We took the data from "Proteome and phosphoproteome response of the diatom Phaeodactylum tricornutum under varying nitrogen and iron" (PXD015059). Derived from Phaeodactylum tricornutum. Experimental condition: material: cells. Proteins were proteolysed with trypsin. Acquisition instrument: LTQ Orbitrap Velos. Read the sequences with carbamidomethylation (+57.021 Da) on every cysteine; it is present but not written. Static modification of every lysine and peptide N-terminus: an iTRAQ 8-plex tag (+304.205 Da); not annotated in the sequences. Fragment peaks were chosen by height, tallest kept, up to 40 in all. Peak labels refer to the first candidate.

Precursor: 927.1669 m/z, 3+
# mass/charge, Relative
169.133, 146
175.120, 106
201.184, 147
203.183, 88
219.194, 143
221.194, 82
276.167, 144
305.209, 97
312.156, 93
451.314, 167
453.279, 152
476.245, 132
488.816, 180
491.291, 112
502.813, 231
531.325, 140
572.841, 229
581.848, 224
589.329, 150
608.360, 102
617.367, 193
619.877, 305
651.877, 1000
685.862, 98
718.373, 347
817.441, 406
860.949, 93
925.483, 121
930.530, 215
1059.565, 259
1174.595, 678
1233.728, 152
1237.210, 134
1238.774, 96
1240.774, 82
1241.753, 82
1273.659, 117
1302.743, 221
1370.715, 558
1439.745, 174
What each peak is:
175.12 → y1
276.17 → y2
476.25 → y4
589.33 → y5
718.37 → y6
817.44 → y7
930.53 → y8
1059.57 → y9
1174.60 → y10
1273.66 → y11
1370.72 → y12
685.86 → y12 2+
860.95 → b13 2+
925.48 → b14 2+
312.16 → internal-PVD
Proposed sequence: RLLM(+31.99)AVGTACPVDELVEIAETR
Chance of being right: 85%
Modified residues: dioxidation on M4 | Formula: C111[13C]7H203N32[15N]O39S2 | Monoisotopic mass: 2778.4563 Da | Mass error: +8.1 ppm | Matched intensity: 43% | Protein: Clathrin heavy chain (CHC, B7G4Y3) | Protein's organism: Phaeodactylum tricornutum | Stretches of unproven order: R1-C10, A19-E20